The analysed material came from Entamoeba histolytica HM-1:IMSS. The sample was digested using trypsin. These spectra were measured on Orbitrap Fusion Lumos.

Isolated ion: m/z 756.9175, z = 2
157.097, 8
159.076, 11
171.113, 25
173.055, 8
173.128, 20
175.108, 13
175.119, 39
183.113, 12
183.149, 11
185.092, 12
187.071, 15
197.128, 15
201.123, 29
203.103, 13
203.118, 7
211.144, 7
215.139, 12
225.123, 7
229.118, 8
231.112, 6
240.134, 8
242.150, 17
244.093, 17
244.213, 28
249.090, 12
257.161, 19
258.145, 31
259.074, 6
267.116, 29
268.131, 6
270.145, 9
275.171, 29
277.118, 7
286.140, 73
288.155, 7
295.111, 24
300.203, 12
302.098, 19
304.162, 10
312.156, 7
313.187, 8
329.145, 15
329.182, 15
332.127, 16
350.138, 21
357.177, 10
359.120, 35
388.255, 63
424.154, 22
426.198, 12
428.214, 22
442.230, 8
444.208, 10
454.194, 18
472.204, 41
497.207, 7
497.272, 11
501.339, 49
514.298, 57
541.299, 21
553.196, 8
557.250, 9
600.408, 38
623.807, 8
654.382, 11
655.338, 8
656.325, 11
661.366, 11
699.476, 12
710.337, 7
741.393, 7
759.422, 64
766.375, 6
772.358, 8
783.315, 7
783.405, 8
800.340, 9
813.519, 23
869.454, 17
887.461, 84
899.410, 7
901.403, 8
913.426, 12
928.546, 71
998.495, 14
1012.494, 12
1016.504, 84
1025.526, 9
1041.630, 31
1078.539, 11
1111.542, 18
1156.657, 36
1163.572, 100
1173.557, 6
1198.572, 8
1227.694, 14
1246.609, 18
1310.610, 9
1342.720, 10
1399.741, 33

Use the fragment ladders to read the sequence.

The neutral mass of the precursor (m/z 756.9175, 2+) is 1511.820 Da.

y ladder (C-terminus first), start = water + proton (19.018):
y2 275.171: +256.153 = possibly K + Q
y3 388.255: +113.084 = L/I
y4 501.339: +113.084 = L/I
y5 600.408: +99.069 = V
y6 699.476: +99.068 = V
y7 813.519: +114.043 = N
y8 928.546: +115.027 = D
y9 1041.630: +113.084 = L/I
y10 1156.657: +115.027 = D
y11 1227.694: +71.037 = A
y12 1342.720: +115.026 = D
y13 1399.741: +57.021 = G
Spacing between the final y ion and MH+: 113.09 = L/I

From a start of one proton (1.007), the b ions read from the N-terminal end:
b2 171.113: +170.106 = possibly A + V, or G + L/I
b3 286.140: +115.027 = D
b4 357.177: +71.037 = A
b5 472.204: +115.027 = D
b? 913.426: +441.222 = unidentified residues
b? 1012.494: +99.068 = V

From these steps alone: LGDADLDNVVLL[256.153 Da]. L stands for leucine or isoleucine, which have the same mass.

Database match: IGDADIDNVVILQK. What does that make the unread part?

Gap 256.153 -> QK (256.154)
The whole peptide comes to 1511.820 Da, against 1511.820 measured.

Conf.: 99%
Interpreted peaks: [(286.14, "b3"), (928.55, "y8"), (388.26, "y3"), (501.34, "y4"), (472.20, "b5"), (600.41, "y5"), (1156.66, "y10"), (359.12, "internal-GDAD"), (1399.74, "y13"), (258.15, "a3"), (1041.63, "y9"), (275.17, "y2"), (171.11, "b2"), (813.52, "y7"), (428.21, "internal-DNVV"), (257.16, "y2-18"), (302.10, "internal-DAD"), (454.19, "b5-18"), (244.09, "internal-GDA"), (329.15, "internal-DNV"), (329.18, "a4"), (1227.69, "y11"), (913.43, "b9"), (1012.49, "b10"), (699.48, "y6"), (444.21, "a5"), (357.18, "b4"), (1342.72, "y12"), (442.23, "internal-IDNV"), (313.19, "internal-NVV"), (268.13, "b3-18")]
Probable second peptide in the scan: TTM(+15.99)FEEPFPIER [z=2] - y1 175.12, b2 203.10, y2 304.16, b3 350.14, b4 497.21, y4 514.30, y5 661.37, y7 887.46, y8 1016.50, y9 1163.57, y10 1310.61